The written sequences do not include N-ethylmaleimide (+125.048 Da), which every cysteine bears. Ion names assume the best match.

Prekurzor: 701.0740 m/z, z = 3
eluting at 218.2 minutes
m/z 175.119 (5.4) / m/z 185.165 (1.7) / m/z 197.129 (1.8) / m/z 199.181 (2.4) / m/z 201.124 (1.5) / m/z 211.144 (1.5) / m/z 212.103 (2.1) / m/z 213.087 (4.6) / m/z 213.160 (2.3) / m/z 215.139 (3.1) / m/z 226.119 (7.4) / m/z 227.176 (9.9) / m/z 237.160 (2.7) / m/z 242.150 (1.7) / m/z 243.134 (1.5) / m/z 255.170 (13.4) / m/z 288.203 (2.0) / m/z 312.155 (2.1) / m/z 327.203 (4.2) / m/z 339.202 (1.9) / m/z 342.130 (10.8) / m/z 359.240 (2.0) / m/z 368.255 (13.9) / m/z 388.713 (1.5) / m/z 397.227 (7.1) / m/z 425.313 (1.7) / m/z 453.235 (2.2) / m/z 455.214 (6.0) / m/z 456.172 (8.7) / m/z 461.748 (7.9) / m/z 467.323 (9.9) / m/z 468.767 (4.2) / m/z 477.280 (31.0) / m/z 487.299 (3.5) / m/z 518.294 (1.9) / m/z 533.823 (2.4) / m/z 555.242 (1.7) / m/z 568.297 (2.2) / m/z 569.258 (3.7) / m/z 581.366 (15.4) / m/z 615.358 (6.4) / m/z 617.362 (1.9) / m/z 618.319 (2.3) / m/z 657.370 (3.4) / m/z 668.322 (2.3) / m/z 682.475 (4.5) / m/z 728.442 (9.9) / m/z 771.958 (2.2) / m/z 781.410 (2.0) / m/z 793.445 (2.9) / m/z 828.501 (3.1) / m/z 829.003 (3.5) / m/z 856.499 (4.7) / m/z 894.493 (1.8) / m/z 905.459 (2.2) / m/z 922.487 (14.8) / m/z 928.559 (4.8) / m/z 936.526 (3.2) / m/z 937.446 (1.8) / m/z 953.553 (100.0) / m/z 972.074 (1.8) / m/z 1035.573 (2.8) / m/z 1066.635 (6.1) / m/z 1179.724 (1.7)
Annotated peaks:
ion	m/z
y1 +R	175.119
y2 +L	288.203
y3 +A	359.240
y4 +Q	487.299
y5 +Q	615.358
y6 +L	728.442
y7 +Q	856.499
y8 +P	953.553
y8(2+)	477.280
y9 +L	1066.635
y9(2+)	533.823
y10 +L	1179.724
b2 +(ac)-LV	255.170
b3 +L	368.255
b4 +V	467.323
b5 +N	581.366
b7 +PD	793.445
b8 +E	922.487
b9 +L	1035.573
y8-NH3	936.526
y8-NH3(2+)	468.767
b2-H2O	237.160
b8-NH3	905.459
a2	227.176
a8	894.493
VL-CO internal	185.165
LP internal	211.144
NP internal	212.103
PD internal	213.087
VL internal	213.160
EL-CO internal	215.139
PQ internal	226.119
QL internal	242.150
EL internal	243.134
LVN internal	327.203
LPQ internal	339.202
PDE internal	342.130
PDEL internal	455.214
NPDE internal	456.172
PDELL internal	568.297
Peptide matches: {"(ac)-LVLVNPDELLPQLQQALR": "good, 85%"}
Chemical formula: C95H161N25O28
Calculated mass: 2100.1943 Da
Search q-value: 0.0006
Protein: Cullin-associated NEDD8-dissociated protein 1 (Cand1, Q9VKY2)
Location: 974-991

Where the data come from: Species sampled: Drosophila melanogaster. Sample details: strain: S2R+; material: cells; genotype: control knockdown (lacZ dsRNA). Digest: trypsin. The spectra come from Q Exactive Plus, and fragmentation was by HCD.